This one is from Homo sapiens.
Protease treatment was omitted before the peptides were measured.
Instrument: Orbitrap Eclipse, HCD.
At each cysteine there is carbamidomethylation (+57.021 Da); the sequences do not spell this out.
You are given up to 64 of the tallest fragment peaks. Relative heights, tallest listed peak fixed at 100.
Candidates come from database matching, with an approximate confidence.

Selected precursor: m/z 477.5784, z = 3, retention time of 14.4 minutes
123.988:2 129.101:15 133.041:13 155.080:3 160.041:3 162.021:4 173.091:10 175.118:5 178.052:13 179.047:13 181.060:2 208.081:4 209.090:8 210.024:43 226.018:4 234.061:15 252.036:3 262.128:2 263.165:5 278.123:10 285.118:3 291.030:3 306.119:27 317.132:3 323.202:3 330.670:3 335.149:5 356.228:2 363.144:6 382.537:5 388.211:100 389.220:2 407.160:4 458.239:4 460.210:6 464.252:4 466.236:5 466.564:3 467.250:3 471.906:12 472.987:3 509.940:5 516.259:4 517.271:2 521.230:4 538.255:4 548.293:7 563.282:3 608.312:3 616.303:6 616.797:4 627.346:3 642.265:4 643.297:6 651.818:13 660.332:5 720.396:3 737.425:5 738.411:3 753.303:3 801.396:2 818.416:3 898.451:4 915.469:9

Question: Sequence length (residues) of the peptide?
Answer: A total of 13 residues.

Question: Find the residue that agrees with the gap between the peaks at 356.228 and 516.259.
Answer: The distance between the peaks is 160.031, which fits the residue mass of cysteine (C) with carbamidomethylation, 160.031.

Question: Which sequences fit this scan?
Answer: KAGVCPPKKSAQC
Assignment confidence: firm, 99%
Other contenders: -

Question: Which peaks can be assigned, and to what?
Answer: y1 = 179.047; y7 = 818.416; y8 = 915.469; y8++ = 458.239; y9++ = 538.255; y11++ = 616.303; y12++ = 651.818; b4 = 356.228; b5 = 516.259; y7-NH3 = 801.396; y8-NH3 = 898.451; y12-NH3++ = 643.297; parent-NH3+++ = 471.906; imm C(cam) = 133.041

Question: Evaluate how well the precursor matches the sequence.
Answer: The expected m/z is 477.5796, making the error -2.5 ppm.